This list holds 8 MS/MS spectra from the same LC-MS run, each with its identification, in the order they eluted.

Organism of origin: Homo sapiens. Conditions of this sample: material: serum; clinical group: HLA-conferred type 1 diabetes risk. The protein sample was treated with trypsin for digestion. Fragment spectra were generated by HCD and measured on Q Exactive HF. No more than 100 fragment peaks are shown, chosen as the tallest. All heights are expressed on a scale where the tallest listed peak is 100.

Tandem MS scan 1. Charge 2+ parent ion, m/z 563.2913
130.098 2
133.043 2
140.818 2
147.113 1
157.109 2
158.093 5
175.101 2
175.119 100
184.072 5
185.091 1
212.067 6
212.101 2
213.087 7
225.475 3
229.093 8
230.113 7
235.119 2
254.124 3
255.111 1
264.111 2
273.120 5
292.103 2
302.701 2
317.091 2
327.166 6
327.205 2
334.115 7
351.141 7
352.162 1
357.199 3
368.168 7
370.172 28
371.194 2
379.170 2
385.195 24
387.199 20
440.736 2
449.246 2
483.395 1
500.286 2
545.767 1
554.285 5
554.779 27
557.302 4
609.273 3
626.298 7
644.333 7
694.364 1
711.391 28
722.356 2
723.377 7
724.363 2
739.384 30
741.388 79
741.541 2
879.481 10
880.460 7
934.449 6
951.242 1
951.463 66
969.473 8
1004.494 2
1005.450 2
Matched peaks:
m/z 175.119: y1
m/z 387.199: y3
m/z 500.286: y4
m/z 557.302: y5
m/z 644.333: y6
m/z 741.388: y7
m/z 371.194: y7^2+
m/z 449.246: y8^2+
m/z 229.093: b2
m/z 385.195: b3
m/z 626.298: b6
m/z 739.384: b7
m/z 951.463: b9
m/z 157.109: y1-H2O
m/z 158.093: y1-NH3
m/z 273.120: y2-NH3
m/z 370.172: y3-NH3
m/z 723.377: y7-H2O
m/z 724.363: y7-NH3
m/z 879.481: y8-H2O
m/z 880.460: y8-NH3
m/z 440.736: y8-NH3^2+
m/z 212.067: b2-NH3
m/z 368.168: b3-NH3
m/z 609.273: b6-NH3
m/z 722.356: b7-NH3
m/z 934.449: b9-NH3
m/z 357.199: a3
m/z 711.391: a7
m/z 554.285: prec-H2O^2+
m/z 554.779: prec-NH3^2+
m/z 185.091: int PS
m/z 213.087: int PD
Putative peptide: NNRPSGIPDR [near certain]
Precursor mass error: -0.6 ppm | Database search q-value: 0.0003 | Protein's organism: Homo sapiens

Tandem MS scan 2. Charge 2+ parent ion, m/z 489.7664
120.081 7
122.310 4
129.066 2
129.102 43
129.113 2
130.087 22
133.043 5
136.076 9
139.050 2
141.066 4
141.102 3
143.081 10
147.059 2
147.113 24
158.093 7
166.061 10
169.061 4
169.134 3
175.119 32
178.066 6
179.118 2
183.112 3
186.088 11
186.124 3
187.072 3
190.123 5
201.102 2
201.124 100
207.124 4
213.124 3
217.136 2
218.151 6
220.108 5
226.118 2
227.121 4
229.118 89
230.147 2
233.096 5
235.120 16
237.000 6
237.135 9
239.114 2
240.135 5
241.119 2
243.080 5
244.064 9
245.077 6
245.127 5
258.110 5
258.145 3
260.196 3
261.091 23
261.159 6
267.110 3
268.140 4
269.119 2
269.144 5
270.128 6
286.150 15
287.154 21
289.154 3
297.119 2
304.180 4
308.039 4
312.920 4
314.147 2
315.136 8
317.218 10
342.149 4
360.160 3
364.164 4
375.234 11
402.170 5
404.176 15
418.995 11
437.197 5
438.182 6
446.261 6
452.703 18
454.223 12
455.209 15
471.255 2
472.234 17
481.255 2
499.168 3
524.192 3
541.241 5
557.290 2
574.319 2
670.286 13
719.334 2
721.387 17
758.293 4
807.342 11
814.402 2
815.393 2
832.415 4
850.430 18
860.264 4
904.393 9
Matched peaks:
m/z 147.113: y1
m/z 260.196: y2
m/z 317.218: y3
m/z 446.261: y4
m/z 574.319: y5
m/z 721.387: y6
m/z 850.430: y7
m/z 258.145: b2
m/z 719.334: b6
m/z 832.415: b7
m/z 129.102: y1-H2O
m/z 130.087: y1-NH3
m/z 557.290: y5-NH3
m/z 240.135: b2-H2O
m/z 241.119: b2-NH3
m/z 814.402: b7-H2O
m/z 815.393: b7-NH3
m/z 230.147: a2
m/z 481.255: prec-NH3^2+
m/z 120.081: F immonium
Putative peptide: KEFQEGLK [very likely]
Precursor mass error: +0.1 ppm | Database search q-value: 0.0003 | Protein's organism: Homo sapiens

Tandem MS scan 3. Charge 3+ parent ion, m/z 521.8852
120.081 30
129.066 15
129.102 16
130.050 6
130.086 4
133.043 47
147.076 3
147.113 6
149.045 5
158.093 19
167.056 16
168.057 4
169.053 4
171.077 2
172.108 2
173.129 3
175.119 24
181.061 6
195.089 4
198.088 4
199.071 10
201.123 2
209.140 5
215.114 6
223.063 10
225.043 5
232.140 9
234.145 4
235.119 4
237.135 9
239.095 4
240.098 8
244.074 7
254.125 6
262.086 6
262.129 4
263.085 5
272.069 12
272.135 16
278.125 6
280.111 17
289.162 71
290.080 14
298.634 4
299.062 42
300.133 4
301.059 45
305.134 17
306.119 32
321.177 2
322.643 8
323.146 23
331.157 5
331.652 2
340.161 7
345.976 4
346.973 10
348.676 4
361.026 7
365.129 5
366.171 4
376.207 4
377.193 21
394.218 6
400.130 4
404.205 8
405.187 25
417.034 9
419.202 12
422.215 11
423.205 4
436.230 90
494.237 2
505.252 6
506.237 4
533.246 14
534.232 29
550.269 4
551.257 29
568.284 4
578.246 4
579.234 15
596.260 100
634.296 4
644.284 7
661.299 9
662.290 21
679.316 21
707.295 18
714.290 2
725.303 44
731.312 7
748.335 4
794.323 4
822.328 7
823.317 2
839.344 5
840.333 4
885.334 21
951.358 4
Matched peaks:
m/z 175.119: y1
m/z 232.140: y2
m/z 289.162: y3
m/z 436.230: y4
m/z 596.260: y5
m/z 298.634: y5^2+
m/z 725.303: y6
m/z 885.334: y7
m/z 323.146: b3
m/z 422.215: b4
m/z 551.257: b5
m/z 679.316: b6
m/z 340.161: b6^2+
m/z 839.344: b7
m/z 215.114: y2-NH3
m/z 272.135: y3-NH3
m/z 419.202: y4-NH3
m/z 579.234: y5-NH3
m/z 707.295: y6-H2O
m/z 305.134: b3-H2O
m/z 306.119: b3-NH3
m/z 404.205: b4-H2O
m/z 405.187: b4-NH3
m/z 533.246: b5-H2O
m/z 534.232: b5-NH3
m/z 661.299: b6-H2O
m/z 662.290: b6-NH3
m/z 331.157: b6-H2O^2+
m/z 331.652: b6-NH3^2+
m/z 951.358: b8-NH3
m/z 158.093: a2
m/z 394.218: a4
m/z 195.089: int GH
m/z 209.140: int HV-CO
m/z 237.135: int HV
m/z 262.086: int C(cam)E-CO
m/z 272.069: int C(cam)E-H2O
m/z 290.080: int C(cam)E
m/z 365.129: int C(cam)FG
m/z 494.237: int HVEQ
m/z 120.081: F immonium
m/z 133.043: C(cam) immonium
Putative peptide: QGHVEQC(cam)EC(cam)FGGR [near certain]
Precursor mass error: -1.1 ppm | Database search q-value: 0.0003 | Protein's organism: Homo sapiens

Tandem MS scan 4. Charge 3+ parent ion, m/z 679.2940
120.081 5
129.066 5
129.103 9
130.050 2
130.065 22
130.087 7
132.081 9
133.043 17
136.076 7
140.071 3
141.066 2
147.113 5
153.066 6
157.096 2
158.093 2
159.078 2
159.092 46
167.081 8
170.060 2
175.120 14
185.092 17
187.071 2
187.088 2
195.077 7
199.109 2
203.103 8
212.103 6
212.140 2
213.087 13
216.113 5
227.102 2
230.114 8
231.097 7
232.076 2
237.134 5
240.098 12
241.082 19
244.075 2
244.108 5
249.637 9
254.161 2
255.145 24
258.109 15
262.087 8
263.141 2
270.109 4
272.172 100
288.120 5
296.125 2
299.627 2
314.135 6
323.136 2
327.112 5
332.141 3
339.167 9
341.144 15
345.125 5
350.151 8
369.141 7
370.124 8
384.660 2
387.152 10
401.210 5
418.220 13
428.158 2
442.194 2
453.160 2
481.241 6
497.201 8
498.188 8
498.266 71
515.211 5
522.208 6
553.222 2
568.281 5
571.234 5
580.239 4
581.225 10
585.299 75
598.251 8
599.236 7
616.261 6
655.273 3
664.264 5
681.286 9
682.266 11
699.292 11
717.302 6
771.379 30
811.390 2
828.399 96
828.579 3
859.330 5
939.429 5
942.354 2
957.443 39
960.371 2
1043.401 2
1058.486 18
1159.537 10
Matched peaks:
m/z 175.120: y1
m/z 272.172: y2
m/z 401.210: y3
m/z 498.266: y4
m/z 249.637: y4^2+
m/z 585.299: y5
m/z 771.379: y6
m/z 828.399: y7
m/z 957.443: y8
m/z 1058.486: y9
m/z 1159.537: y10
m/z 258.109: b2
m/z 387.152: b3
m/z 515.211: b4
m/z 616.261: b5
m/z 717.302: b6
m/z 158.093: y1-NH3
m/z 254.161: y2-H2O
m/z 255.145: y2-NH3
m/z 481.241: y4-NH3
m/z 568.281: y5-NH3
m/z 939.429: y8-H2O
m/z 240.098: b2-H2O
m/z 241.082: b2-NH3
m/z 369.141: b3-H2O
m/z 370.124: b3-NH3
m/z 497.201: b4-H2O
m/z 498.188: b4-NH3
m/z 598.251: b5-H2O
m/z 599.236: b5-NH3
m/z 699.292: b6-H2O
m/z 859.330: b7-H2O
m/z 960.371: b8-H2O
m/z 230.114: a2
m/z 157.096: int SP-CO
m/z 159.078: int EG-CO
m/z 167.081: int SP-H2O
m/z 185.092: int SP
m/z 187.071: int EG
m/z 199.109: int PE-CO
m/z 203.103: int TT
m/z 213.087: int TE-H2O
m/z 216.113: int GW-CO
m/z 227.102: int PE
m/z 231.097: int TE
m/z 244.075: int TC(cam)-H2O
m/z 244.108: int GW
m/z 262.087: int TC(cam)
m/z 270.109: int TEG-H2O
m/z 288.120: int TEG
m/z 296.125: int SPE-H2O
m/z 314.135: int SPE
m/z 133.043: C(cam) immonium
m/z 159.092: W immonium
Putative peptide: QEEQTTC(cam)TTEGWSPEPR [near certain]
Precursor mass error: +0.6 ppm | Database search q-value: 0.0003 | Protein's organism: Homo sapiens

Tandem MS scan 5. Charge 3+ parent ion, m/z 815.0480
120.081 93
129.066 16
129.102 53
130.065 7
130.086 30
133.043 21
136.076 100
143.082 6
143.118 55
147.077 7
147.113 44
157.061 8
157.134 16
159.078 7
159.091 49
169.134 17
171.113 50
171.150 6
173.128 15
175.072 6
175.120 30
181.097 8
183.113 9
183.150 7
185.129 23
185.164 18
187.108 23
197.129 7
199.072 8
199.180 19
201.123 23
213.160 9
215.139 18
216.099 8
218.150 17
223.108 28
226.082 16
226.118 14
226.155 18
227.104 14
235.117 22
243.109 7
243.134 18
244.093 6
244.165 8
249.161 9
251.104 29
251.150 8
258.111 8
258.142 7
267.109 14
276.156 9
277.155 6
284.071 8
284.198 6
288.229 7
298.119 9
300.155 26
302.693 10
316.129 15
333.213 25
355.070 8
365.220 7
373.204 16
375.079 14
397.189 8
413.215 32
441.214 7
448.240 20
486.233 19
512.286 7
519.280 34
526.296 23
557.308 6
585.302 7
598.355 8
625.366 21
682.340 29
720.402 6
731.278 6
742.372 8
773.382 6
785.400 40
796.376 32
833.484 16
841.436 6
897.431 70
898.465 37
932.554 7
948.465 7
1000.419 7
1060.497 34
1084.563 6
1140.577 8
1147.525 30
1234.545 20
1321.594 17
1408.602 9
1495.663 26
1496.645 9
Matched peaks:
m/z 147.113: y1
m/z 333.213: y3
m/z 448.240: y4
m/z 519.280: y5
m/z 682.340: y6
m/z 796.376: y7
m/z 897.431: y8
m/z 1060.497: y9
m/z 1147.525: y10
m/z 1234.545: y11
m/z 1321.594: y12
m/z 1408.602: y13
m/z 1495.663: y14
m/z 171.113: b2
m/z 300.155: b3
m/z 486.233: b4
m/z 585.302: b5
m/z 948.465: b8
m/z 129.102: y1-H2O
m/z 130.086: y1-NH3
m/z 143.118: a2
m/z 557.308: a5
m/z 136.076: Y immonium
m/z 159.091: W immonium
Putative peptide: GLEWVSYISSSSSYTNYADSVK [near certain]
Precursor mass error: -0.2 ppm | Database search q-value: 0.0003 | Protein's organism: Homo sapiens

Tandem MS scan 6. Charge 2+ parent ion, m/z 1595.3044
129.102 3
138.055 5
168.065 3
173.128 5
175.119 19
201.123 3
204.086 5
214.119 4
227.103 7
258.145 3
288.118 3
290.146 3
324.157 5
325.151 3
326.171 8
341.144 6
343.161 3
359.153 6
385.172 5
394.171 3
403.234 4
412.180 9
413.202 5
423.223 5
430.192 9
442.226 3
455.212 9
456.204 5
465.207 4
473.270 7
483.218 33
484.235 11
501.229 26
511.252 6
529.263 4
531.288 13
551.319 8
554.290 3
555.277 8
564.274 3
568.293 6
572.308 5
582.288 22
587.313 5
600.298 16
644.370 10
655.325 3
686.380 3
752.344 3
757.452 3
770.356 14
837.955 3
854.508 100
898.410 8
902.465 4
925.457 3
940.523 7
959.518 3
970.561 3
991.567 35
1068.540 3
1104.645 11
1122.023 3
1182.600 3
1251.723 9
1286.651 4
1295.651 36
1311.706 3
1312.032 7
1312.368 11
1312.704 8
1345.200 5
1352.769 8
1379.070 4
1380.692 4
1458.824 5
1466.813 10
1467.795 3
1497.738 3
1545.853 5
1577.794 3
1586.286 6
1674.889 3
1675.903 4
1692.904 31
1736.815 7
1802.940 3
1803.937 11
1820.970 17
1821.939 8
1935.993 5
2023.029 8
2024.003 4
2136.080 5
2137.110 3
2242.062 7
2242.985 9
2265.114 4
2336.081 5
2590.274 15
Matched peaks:
m/z 175.119: y1
m/z 290.146: y2
m/z 403.234: y3
m/z 531.288: y4
m/z 644.370: y5
m/z 757.452: y6
m/z 854.508: y7
m/z 991.567: y8
m/z 1104.645: y9
m/z 1251.723: y10
m/z 1352.769: y11
m/z 1466.813: y12
m/z 1692.904: y14
m/z 1820.970: y15
m/z 1935.993: y16
m/z 2023.029: y17
m/z 2136.080: y18
m/z 1068.540: y18^2+
m/z 2265.114: y19
m/z 1182.600: y20^2+
m/z 2590.274: y22
m/z 1295.651: y22^2+
m/z 1345.200: y23^2+
m/z 1380.692: y24^2+
m/z 288.118: b3
m/z 359.153: b4
m/z 430.192: b5
m/z 501.229: b6
m/z 600.298: b7
m/z 925.457: b10
m/z 2336.081: b22
m/z 1674.889: y14-H2O
m/z 1675.903: y14-NH3
m/z 837.955: y14-H2O^2+
m/z 1802.940: y15-H2O
m/z 1803.937: y15-NH3
m/z 902.465: y15-NH3^2+
m/z 1286.651: y22-H2O^2+
m/z 341.144: b4-H2O
m/z 412.180: b5-H2O
m/z 483.218: b6-H2O
m/z 582.288: b7-H2O
m/z 1586.286: prec-H2O^2+
m/z 173.128: int LS-CO
m/z 201.123: int LS
m/z 214.119: int AAA
m/z 227.103: int PE
m/z 326.171: int VPE
m/z 343.161: int EAAA
m/z 455.212: int PEVE
m/z 568.293: int PEVEL
m/z 655.325: int PEVELS
Putative peptide: GTEAAAVPEVELSDQPENTFLHPIIQIDR [near certain]
Precursor mass error: -1.5 ppm | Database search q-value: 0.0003 | Protein's organism: Homo sapiens

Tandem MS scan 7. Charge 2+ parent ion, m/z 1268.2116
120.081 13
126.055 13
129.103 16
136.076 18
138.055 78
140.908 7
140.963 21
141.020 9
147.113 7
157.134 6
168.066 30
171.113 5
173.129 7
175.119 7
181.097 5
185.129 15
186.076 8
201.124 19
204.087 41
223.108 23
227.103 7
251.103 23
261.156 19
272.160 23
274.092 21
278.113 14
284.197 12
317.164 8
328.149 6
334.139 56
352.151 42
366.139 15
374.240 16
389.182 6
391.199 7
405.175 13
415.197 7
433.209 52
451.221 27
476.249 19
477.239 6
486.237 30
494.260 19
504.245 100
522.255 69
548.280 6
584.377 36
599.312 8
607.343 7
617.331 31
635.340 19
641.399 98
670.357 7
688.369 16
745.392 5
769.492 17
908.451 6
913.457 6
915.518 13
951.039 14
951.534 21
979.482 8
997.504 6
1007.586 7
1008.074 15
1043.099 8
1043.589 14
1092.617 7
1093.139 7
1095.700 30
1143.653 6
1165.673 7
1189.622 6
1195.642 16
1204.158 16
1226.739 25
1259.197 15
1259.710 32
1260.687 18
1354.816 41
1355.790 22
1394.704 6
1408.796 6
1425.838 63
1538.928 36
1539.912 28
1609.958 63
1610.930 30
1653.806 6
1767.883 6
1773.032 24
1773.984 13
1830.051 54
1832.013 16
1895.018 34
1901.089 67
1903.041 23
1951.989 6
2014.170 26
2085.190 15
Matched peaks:
m/z 147.113: y1
m/z 261.156: y2
m/z 374.240: y3
m/z 584.377: y5
m/z 641.399: y6
m/z 769.492: y7
m/z 1095.700: y10
m/z 1226.739: y11
m/z 1354.816: y12
m/z 1425.838: y13
m/z 1538.928: y14
m/z 1609.958: y15
m/z 1773.032: y16
m/z 1830.051: y17
m/z 915.518: y17^2+
m/z 1901.089: y18
m/z 951.039: y18^2+
m/z 2014.170: y19
m/z 1007.586: y19^2+
m/z 2085.190: y20
m/z 1043.099: y20^2+
m/z 251.103: b2
m/z 352.151: b3
m/z 451.221: b4
m/z 522.255: b5
m/z 635.340: b6
m/z 997.504: b10
m/z 1895.018: b18
m/z 129.103: y1-H2O
m/z 1408.796: y13-NH3
m/z 334.139: b3-H2O
m/z 433.209: b4-H2O
m/z 504.245: b5-H2O
m/z 617.331: b6-H2O
m/z 688.369: b7-H2O
m/z 745.392: b8-H2O
m/z 908.451: b9-H2O
m/z 979.482: b10-H2O
m/z 223.108: a2
m/z 494.260: a5
m/z 607.343: a6
m/z 1259.197: prec-H2O^2+
m/z 1259.710: prec-NH3^2+
m/z 157.134: int AI-CO
m/z 171.113: int VA
m/z 173.129: int TV-CO
m/z 185.129: int AI
m/z 201.124: int TV
m/z 272.160: int TVA
m/z 284.197: int VAI
m/z 136.076: Y immonium
m/z 951.534: y18^2+ iso1
Putative peptide: SYTVAIAGYALAQMGRLKGPLLNK [near certain]
Precursor mass error: +1.7 ppm | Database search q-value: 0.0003 | Protein's organism: Homo sapiens

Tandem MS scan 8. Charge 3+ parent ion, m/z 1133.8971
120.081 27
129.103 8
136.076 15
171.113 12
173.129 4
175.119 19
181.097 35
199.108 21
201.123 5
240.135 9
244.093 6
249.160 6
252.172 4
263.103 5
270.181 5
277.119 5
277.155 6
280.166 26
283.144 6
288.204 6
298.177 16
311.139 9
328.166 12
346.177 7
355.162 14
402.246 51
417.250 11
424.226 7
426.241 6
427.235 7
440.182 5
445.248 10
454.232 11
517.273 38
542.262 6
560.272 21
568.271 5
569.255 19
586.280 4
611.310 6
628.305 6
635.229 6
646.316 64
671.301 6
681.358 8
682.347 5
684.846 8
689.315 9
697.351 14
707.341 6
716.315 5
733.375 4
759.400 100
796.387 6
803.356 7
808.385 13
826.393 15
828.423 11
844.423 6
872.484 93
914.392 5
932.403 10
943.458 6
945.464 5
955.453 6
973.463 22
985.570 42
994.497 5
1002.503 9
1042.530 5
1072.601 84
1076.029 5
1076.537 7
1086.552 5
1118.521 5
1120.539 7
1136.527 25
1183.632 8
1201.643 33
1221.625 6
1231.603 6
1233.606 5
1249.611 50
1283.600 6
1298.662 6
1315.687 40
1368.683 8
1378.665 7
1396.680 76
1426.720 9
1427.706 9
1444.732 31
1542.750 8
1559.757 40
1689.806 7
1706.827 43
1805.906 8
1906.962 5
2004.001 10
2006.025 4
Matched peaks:
m/z 175.119: y1
m/z 288.204: y2
m/z 402.246: y3
m/z 517.273: y4
m/z 646.316: y5
m/z 759.400: y6
m/z 872.484: y7
m/z 985.570: y8
m/z 1072.601: y9
m/z 1201.643: y10
m/z 1315.687: y11
m/z 1444.732: y12
m/z 1559.757: y13
m/z 1706.827: y14
m/z 1805.906: y15
m/z 2004.001: y17
m/z 1002.503: y17^2+
m/z 1076.029: y18^2+
m/z 240.135: b2
m/z 355.162: b3
m/z 454.232: b4
m/z 569.255: b5
m/z 697.351: b6
m/z 826.393: b7
m/z 973.463: b8
m/z 1136.527: b9
m/z 1249.611: b10
m/z 1396.680: b11
m/z 628.305: y5-H2O
m/z 1183.632: y10-H2O
m/z 1298.662: y11-NH3
m/z 1426.720: y12-H2O
m/z 1427.706: y12-NH3
m/z 1689.806: y14-NH3
m/z 945.464: y16-NH3^2+
m/z 808.385: b7-H2O
m/z 955.453: b8-H2O
m/z 1118.521: b9-H2O
m/z 1231.603: b10-H2O
m/z 1378.665: b11-H2O
m/z 1368.683: b23-H2O^2+
m/z 171.113: int PT-CO
m/z 173.129: int TV-CO
m/z 181.097: int PT-H2O
m/z 199.108: int PT
m/z 201.123: int TV
m/z 244.093: int EN
m/z 249.160: int YL-CO
m/z 263.103: int FD
m/z 277.119: int EF
m/z 277.155: int YL
m/z 280.166: int PTV-H2O
m/z 283.144: int FY-CO
m/z 298.177: int PTV
m/z 311.139: int FY
m/z 328.166: int FPT-H2O
m/z 346.177: int FPT
m/z 424.226: int FYL
m/z 440.182: int EFY
m/z 445.248: int FPTV
m/z 560.272: int PTVFD
m/z 689.315: int PTVFDE
m/z 120.081: F immonium
m/z 136.076: Y immonium
m/z 1076.537: y18^2+ iso1
Putative peptide: (pyro)-QKDVDKEFYLFPTVFDENESLLLEDNIR [near certain]
Precursor mass error: +4.0 ppm | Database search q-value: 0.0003 | Protein's organism: Homo sapiens